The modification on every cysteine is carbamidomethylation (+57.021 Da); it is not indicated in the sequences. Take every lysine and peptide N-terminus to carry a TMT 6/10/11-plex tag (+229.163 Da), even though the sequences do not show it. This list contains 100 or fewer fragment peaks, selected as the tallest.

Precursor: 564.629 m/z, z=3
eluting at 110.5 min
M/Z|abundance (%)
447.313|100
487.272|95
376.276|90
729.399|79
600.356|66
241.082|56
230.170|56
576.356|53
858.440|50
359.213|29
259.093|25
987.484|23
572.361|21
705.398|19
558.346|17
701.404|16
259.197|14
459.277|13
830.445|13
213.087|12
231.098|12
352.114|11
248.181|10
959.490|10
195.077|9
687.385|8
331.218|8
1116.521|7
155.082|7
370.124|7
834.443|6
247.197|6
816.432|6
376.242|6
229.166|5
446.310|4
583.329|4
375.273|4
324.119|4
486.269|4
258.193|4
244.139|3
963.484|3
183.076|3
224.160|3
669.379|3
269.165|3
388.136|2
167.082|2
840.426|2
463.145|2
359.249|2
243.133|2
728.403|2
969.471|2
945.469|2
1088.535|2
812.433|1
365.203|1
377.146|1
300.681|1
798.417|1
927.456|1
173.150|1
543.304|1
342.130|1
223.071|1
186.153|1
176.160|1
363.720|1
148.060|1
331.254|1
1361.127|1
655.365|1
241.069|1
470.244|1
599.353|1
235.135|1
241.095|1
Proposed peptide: EQLEEEEEAK (confidence 99%)
Mods: only the fixed ones; Elemental formula: C66[13C]8H120N14[15N]2O28; Matched intensity: 86%; Bonds covered: 9 of 9; Protein's organism: Homo sapiens; Measured neutral mass: 1690.865 Da; Residues whose order the peaks leave open: none
Annotation:
ion	m/z
y2²⁺	224.16
whole tag	230.17
int. EE-CO	231.10
int. EE-H2O	241.08
int. LE	243.13
int. EE	259.09
a1	331.22
b1	359.21
y1-NH3	359.25
int. EEE-H2O	370.12
y1	376.28
int. EEE	388.14
y2	447.31
a2	459.28
b2-NH3	470.24
b2	487.27
y3-H2O	558.35
a3	572.36
y3	576.36
b3-NH3	583.33
b3	600.36
y4-H2O	687.39
a4	701.40
y4	705.40
b4	729.40
y5-H2O	816.43
a5	830.45
y5	834.44
b5-H2O	840.43
b5	858.44
y6-H2O	945.47
a6	959.49
y6	963.48
b6-H2O	969.47
b6	987.48
a7	1088.54
b7	1116.52

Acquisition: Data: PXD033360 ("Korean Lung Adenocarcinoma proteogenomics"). Sample source (organism): Homo sapiens. Experimental condition: material: lung tissue; clinical group: never-smoker lung adenocarcinoma without EGFR or ALK alteration; extract: tryptic peptides, high-pH reversed-phase fraction, global proteome; fraction: 19. Digestion: trypsin. Instrument used: Q Exactive. Fragmentation used: HCD.